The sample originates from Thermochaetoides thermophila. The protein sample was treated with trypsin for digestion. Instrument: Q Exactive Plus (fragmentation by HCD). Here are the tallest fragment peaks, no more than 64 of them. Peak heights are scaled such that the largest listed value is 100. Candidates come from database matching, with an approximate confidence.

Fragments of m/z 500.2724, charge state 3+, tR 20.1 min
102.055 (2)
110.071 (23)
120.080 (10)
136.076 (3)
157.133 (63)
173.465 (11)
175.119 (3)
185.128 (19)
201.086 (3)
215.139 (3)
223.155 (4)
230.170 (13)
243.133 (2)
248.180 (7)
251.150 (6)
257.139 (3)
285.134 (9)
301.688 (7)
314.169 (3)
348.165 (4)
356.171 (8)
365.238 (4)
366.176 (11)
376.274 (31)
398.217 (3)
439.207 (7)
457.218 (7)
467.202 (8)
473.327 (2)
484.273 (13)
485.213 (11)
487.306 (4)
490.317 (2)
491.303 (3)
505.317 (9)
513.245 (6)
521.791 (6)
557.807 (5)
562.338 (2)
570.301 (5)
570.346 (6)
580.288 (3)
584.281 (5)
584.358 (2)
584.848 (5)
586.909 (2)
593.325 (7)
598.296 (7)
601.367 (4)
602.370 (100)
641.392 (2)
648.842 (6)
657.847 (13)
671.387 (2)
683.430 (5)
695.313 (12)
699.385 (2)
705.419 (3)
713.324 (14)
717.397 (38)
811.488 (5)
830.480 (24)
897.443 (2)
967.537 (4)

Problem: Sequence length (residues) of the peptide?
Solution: Peptide length = 11 residues.

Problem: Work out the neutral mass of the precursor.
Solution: 1497.795 Da, i.e. (m/z − 1.00728) × 3.

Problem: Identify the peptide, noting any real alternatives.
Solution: ALEAFHLDPEK[TMT6plex] (confidence 99%)

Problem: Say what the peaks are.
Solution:
m/z 376.274: y1
m/z 505.317: y2
m/z 602.370: y3
m/z 301.688: y3^2
m/z 717.397: y4
m/z 830.480: y5
m/z 967.537: y6
m/z 484.273: y6^2
m/z 557.807: y7^2
m/z 593.325: y8^2
m/z 657.847: y9^2
m/z 185.128: b2
m/z 314.169: b3
m/z 897.443: b8
m/z 487.306: y2-H2O
m/z 584.358: y3-H2O
m/z 699.385: y4-H2O
m/z 648.842: y9-H2O^2
m/z 157.133: a2
m/z 201.086: int(EA)
m/z 215.139: int(LE-CO)
m/z 223.155: int(HL-CO)
m/z 243.133: int(LE)
m/z 251.150: int(HL)
m/z 257.139: int(FH-CO)
m/z 285.134: int(FH)
m/z 356.171: int(AFH)
m/z 366.176: int(HLD)
m/z 398.217: int(FHL)
m/z 485.213: int(EAFH)
m/z 513.245: int(FHLD)
m/z 102.055: imm E
m/z 110.071: imm H
m/z 120.080: imm F
m/z 230.170: tag ion

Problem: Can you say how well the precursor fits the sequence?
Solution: With a calculated m/z of 500.2750, the error comes to -5.1 ppm.

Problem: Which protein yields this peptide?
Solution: Serine hydroxymethyltransferase (CTHT_0016310, G0S282, Chaetomium thermophilum), residues 99 to 109.

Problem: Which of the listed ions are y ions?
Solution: y1, y2, y3, y4, y5, y6, y7, y8 and y9.